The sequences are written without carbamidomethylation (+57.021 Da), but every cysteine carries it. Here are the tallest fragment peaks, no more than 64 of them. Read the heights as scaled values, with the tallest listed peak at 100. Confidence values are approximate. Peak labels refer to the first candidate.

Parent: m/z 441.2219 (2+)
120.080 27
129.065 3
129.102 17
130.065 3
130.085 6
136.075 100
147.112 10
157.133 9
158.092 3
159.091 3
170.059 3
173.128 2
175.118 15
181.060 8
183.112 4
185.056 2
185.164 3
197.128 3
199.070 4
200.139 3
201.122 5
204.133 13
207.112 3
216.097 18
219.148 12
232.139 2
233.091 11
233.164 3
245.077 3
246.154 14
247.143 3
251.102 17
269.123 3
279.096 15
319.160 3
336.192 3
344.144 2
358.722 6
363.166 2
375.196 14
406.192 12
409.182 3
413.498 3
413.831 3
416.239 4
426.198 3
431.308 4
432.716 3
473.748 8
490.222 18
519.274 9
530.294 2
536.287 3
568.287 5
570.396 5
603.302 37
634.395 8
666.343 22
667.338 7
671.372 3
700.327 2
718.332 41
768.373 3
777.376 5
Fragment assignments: 147.112 (y1 +K) | 204.133 (y2 +G) | 319.160 (y3 +D) | 406.192 (y4 +S) | 519.274 (y5 +L) | 666.343 (y6 +F) | 216.097 (b2 +SQ) | 363.166 (b3 +F) | 129.102 (y1-H2O) | 130.085 (y1-NH3) | 777.376 (y7-NH3) | 199.070 (b2-NH3) | 120.080 (imm(F))
Candidates, best first: {"SQFLSDGK": "confident"}
PTMs: none | Molecular formula: C38H60N10O14 | Theoretical neutral mass: 880.4290 Da | Precursor error: +0.2 ppm | Backbone bonds with an ion: 6 of 7 | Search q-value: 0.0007 | From protein: Ubiquitin carboxyl-terminal hydrolase (usp-5, A0A8D9I6U5) | Neutral mass: 880.429 Da

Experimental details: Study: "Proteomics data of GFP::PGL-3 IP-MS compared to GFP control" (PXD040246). Material from Caenorhabditis elegans was analysed. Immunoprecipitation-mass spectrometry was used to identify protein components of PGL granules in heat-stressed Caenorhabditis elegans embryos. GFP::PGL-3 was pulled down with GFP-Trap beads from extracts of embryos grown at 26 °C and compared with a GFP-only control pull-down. Proteolytic enzyme: trypsin. Instrument and fragmentation method: Orbitrap Exploris 480, HCD.